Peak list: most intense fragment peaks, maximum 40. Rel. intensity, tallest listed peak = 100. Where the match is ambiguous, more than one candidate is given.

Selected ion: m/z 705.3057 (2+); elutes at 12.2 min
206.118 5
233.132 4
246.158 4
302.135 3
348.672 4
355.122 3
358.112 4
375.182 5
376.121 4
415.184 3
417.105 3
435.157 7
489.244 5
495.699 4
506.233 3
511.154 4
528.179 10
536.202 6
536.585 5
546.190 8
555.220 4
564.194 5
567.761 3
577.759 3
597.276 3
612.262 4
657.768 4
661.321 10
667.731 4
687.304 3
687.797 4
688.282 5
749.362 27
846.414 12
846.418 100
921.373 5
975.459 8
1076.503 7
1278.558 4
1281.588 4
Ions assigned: 246.16 y(2) +AR | 489.24 y(4) +NE | 749.36 y(6) +PY | 375.18 y(6)++ | 846.41 y(7) +P | 975.46 y(8) +E | 1076.50 y(9) +T | 1278.56 y(11) +DS | 435.16 b(4) | 564.19 b(5) +E | 921.37 b(8) +PPY | 546.19 b(5)-H2O | 536.20 a(5) | 415.18 int(STEP)
Top hit: MDSTEPPYNEAR [0.99]
Theoretical neutral mass: 1408.5929 Da; Mass error: +2.8 ppm; Matched intensity: 34%; Bonds covered: 7 of 11; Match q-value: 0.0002

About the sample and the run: Proteolytic enzyme: trypsin. The spectra were recorded on timsTOF Pro.